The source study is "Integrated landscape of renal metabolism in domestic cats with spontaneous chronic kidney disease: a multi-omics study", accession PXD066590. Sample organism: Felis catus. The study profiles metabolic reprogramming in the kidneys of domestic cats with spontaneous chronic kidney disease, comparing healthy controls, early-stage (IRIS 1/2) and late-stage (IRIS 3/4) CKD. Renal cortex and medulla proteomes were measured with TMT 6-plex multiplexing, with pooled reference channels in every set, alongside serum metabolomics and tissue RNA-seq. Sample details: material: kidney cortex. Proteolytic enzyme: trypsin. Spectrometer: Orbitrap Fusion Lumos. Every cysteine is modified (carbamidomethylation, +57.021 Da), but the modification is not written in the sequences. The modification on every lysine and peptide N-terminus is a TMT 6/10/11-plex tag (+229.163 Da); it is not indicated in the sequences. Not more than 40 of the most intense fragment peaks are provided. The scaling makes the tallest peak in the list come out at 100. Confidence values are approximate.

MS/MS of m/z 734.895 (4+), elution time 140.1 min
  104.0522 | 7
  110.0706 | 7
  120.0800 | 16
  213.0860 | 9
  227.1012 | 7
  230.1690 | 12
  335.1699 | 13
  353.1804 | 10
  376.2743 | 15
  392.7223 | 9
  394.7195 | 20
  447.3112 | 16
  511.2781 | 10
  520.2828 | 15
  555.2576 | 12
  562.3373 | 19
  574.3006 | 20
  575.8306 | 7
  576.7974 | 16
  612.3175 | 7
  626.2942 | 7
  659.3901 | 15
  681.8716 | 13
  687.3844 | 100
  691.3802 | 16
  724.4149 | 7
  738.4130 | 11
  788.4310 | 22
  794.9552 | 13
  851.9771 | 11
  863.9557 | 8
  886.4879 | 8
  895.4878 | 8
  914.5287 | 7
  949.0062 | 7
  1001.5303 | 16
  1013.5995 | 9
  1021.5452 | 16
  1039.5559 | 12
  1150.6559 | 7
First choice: QVLALCVHPDLLNSPDFPEDAK
Confidence: 99%
Mods: only the fixed ones
Molecular formula: C126[13C]8H212N30[15N]2O39S
Matched intensity: 48%
Backbone bonds with an ion: 14 of 21
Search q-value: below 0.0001
Source protein: alanine transaminase (GPT, A0ABI7VSH9)
Species: Felis catus
Order not fixed by the main ion series: Q1-C6, P9-D10, P15-D16
Marked peaks:
  104.0522 | 7 unassigned
  110.0706 | 7 imm(H)
  120.0800 | 16 imm(F)
  213.0860 | 9 internal-PD
  227.1012 | 7 internal-PE
  230.1690 | 12 whole tag
  335.1699 | 13 unassigned
  353.1804 | 10 unassigned
  376.2743 | 15 y1
  392.7223 | 9 unassigned
  394.7195 | 20 y5 2+
  447.3112 | 16 y2
  511.2781 | 10 unassigned
  520.2828 | 15 unassigned
  555.2576 | 12 unassigned
  562.3373 | 19 y3
  574.3006 | 20 unassigned
  575.8306 | 7 b8 2+
  576.7974 | 16 unassigned
  612.3175 | 7 unassigned
  626.2942 | 7 unassigned
  659.3901 | 15 unassigned
  681.8716 | 13 b10 2+
  687.3844 | 100 unassigned
  691.3802 | 16 y4
  724.4149 | 7 unassigned
  738.4130 | 11 b11 2+
  788.4310 | 22 y5
  794.9552 | 13 b12 2+
  851.9771 | 11 b13 2+
  863.9557 | 8 unassigned
  886.4879 | 8 b14-H2O 2+
  895.4878 | 8 b14 2+
  914.5287 | 7 b6
  949.0062 | 7 unassigned
  1001.5303 | 16 b16 2+
  1013.5995 | 9 b7
  1021.5452 | 16 unassigned
  1039.5559 | 12 unassigned
  1150.6559 | 7 b8